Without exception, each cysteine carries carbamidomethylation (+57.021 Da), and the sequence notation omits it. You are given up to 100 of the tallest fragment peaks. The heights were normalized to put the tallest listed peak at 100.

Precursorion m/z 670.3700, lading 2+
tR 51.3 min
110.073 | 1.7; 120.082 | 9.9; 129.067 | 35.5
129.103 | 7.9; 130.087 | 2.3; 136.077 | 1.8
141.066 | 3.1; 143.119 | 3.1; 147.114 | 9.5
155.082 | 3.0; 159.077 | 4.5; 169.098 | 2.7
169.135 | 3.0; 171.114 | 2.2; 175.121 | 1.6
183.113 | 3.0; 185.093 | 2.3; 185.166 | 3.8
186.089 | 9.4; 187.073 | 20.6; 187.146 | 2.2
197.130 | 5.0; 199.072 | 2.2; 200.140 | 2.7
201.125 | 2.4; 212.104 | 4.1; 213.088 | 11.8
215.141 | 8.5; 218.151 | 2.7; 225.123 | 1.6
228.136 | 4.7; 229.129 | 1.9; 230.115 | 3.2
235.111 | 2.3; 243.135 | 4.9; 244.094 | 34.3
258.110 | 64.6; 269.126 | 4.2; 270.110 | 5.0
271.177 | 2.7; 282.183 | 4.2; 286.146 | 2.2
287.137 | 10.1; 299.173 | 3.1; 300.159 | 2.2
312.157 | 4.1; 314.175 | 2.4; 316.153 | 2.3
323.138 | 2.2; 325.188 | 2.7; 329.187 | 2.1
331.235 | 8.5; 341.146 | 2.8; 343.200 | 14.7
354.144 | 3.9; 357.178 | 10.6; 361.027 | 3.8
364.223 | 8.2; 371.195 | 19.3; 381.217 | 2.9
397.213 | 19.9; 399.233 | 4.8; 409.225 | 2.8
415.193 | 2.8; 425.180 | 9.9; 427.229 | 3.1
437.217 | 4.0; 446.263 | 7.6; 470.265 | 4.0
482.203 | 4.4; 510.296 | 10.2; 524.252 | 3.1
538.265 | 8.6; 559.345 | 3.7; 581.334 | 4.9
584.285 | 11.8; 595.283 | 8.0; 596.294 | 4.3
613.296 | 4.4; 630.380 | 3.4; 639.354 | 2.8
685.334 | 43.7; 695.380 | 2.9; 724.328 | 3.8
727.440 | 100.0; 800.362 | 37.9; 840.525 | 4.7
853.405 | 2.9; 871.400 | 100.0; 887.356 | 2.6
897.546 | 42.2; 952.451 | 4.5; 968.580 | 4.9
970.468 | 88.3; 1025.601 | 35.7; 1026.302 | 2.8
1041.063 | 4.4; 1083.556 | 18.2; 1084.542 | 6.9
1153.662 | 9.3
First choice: GEGAGAGLPALDLAK - almost certain, 99%
Formula: C58H98N16O20; Calculated monoisotopic mass: 1338.7143 Da; Precursor error: +8.3 ppm
Annotated peaks:
  129.103 y1-H2O
  130.087 y1-NH3
  147.114 y1
  159.077 a2
  186.089 internal GAG
  187.073 b2
  200.140 y2-H2O
  201.125 y2-NH3
  218.151 y2
  244.094 b3
  258.110 internal EGA
  282.183 internal LPA
  299.173 internal GAGL
  300.159 internal ALD
  331.235 y3
  354.144 b5-H2O
  364.223 y7++
  397.213 internal PALD
  425.180 b6-H2O
  446.263 y4
  482.203 b7-H2O
  510.296 internal PALDL
  559.345 y5
  581.334 internal PALDLA
  595.283 b8-H2O
  613.296 b8
  630.380 y6
  727.440 y7
  840.525 y8
  897.546 y9
  968.580 y10
  1025.601 y11
  1153.662 y13

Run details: This one is from Homo sapiens. The peptide ions were fragmented by HCD.